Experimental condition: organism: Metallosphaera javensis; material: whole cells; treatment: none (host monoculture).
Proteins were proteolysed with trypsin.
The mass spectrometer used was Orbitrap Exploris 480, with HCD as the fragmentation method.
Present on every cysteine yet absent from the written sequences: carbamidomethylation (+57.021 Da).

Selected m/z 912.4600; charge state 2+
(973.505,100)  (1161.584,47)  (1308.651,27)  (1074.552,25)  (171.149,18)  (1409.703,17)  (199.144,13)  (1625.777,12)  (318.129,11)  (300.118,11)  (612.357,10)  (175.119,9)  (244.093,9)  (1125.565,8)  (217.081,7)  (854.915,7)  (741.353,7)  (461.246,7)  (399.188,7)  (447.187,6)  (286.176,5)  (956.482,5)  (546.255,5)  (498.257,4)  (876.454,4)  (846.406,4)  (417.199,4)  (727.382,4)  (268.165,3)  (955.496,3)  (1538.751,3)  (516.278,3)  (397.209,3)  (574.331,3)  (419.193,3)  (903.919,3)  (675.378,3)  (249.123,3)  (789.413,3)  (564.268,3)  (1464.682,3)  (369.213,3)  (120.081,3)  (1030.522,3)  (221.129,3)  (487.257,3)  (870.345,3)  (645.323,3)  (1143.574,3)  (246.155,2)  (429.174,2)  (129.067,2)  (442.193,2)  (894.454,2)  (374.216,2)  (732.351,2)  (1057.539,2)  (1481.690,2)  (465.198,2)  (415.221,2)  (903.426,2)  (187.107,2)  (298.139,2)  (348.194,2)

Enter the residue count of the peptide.
17 residues long.

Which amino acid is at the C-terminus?
R, that is, arginine.

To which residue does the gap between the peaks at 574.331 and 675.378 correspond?
The residue matching the gap of 101.047 is threonine (T), residue mass 101.048.

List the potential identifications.
VISESFSTPSNTLSQAR, probability 98%

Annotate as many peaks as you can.
973.505 [y9] | 1161.584 [y11] | 1308.651 [y12] | 1074.552 [y10] | 175.119 [y1] | 217.081 [int SE] | 461.246 [y4] | 956.482 [y9-NH3] | 498.257 [b5-H2O] | 876.454 [y8] | 417.199 [int ISES] | 955.496 [y9-H2O] | 574.331 [y5] | 675.378 [y6] | 789.413 [y7] | 120.081 [Imm-F] | 487.257 [y9^2] | 645.323 [b6-H2O] | 1143.574 [y11-H2O] | 246.155 [y2] | 374.216 [y3] | 732.351 [b7-H2O]

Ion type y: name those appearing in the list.
y1, y2, y3, y4, y5, y6, y7, y8, y9, y10, y11 and y12.